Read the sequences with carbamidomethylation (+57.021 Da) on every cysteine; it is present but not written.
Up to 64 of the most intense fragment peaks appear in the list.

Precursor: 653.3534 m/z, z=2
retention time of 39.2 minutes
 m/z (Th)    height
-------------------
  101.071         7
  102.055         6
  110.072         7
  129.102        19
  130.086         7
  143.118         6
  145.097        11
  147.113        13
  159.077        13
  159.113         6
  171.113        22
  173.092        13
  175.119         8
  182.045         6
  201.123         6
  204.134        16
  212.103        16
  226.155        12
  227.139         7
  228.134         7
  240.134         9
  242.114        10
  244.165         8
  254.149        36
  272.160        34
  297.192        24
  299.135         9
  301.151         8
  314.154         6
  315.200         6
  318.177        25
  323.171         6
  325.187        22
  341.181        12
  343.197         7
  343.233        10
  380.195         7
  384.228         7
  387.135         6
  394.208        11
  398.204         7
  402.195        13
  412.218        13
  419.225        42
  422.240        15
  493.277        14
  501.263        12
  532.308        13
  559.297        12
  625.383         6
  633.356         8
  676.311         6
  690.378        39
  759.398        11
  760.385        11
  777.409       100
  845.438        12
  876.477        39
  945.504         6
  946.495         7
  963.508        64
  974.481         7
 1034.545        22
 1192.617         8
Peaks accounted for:
777.409: y8+
963.508: y10+
419.225: y4+
690.378: y7+
876.477: y9+
254.149: b3-H2O+
272.160: b3+
318.177: y3+
171.113: b2+
325.187: b4-H2O+
1034.545: y11+
129.102: y1-H2O+
204.134: y2+
173.092: int TA
147.113: y1+
412.218: b5-H2O+
532.308: y5+
159.077: int GT
402.195: y4-NH3+
559.297: y12-H2O++
759.398: y8-H2O+
145.097: int TA-CO
760.385: y8-NH3+
301.151: y3-NH3+
1192.617: y13+
633.356: y6+
244.165: a3+
130.086: y1-NH3+
343.197: b4+
945.504: y10-H2O+
143.118: a2+
315.200: a4+
Ranked matches:
1) LGTASVSGTITNGK (0.99)
Chemical formula: C54H96N16O21
Calculated mass: 1304.6936 Da
Precursor mass error: -1.0 ppm
From protein: p21-activated protein kinase-interacting protein 1 (Pak1ip1, Q9DCE5)
Measured neutral mass: 1304.692 Da
Residues the ladder does not order: none

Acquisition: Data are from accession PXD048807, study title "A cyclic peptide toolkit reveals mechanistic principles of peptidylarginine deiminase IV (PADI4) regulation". The sample was prepared from Mus musculus. The study develops cyclic peptide modulators of the citrullinating enzyme PADI4. A biotinylated inert PADI4 binder (bio-PADI4_7) or its scrambled control was used to pull down PADI4 and its interacting proteins from mouse embryonic stem cells stably expressing human PADI4. The cells were grown in serum medium or in KSR/2i medium, which activates PADI4, in triplicate. Experimental condition: strain: E14 mouse embryonic stem cells; material: cell lysate; genotype: stable expression of human PADI4; extract: cyclic peptide pull-down. Proteolysis was carried out with trypsin. The peptide ions were fragmented by HCD; the mass spectrometer was Q Exactive.